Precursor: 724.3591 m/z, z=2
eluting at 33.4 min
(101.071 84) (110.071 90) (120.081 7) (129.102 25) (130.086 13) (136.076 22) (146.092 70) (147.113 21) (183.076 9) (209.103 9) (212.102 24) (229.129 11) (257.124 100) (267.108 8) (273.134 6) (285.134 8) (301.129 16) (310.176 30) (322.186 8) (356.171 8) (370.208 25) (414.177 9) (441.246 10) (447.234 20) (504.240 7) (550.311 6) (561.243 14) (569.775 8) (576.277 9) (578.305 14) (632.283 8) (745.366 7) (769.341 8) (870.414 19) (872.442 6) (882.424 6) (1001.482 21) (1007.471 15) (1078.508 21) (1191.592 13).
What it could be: {"[Carbamidomethyl]-AQIAHFFEHYK": "moderate"}
Ion assignments:
b(2): 257.12
immonium H: 110.07
a(1): 101.07
y(2): 310.18
y(1)-H2O: 129.10
b(3): 370.21
immonium Y: 136.08
b(8): 1001.48
y(8): 1078.51
y(1): 147.11
y(3): 447.23
y(6): 870.41
internal HY: 301.13
y(7): 1007.47
b(5): 578.31
internal HFFE: 561.24
y(1)-NH3: 130.09
y(9): 1191.59
a(2): 229.13
b(4): 441.25
internal FEH: 414.18
internal AH: 209.10
y(4): 576.28
internal AHF: 356.17
internal EH: 267.11
internal HF: 285.13
internal IAH: 322.19
b(9) 2+: 569.78
y(7) 2+: 504.24
immonium F: 120.08
internal HY-CO: 273.13
a(5): 550.31
b(7): 872.44

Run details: The material is from Escherichia coli. The proteins underwent trypsin digestion. Instrument: Q Exactive, HCD.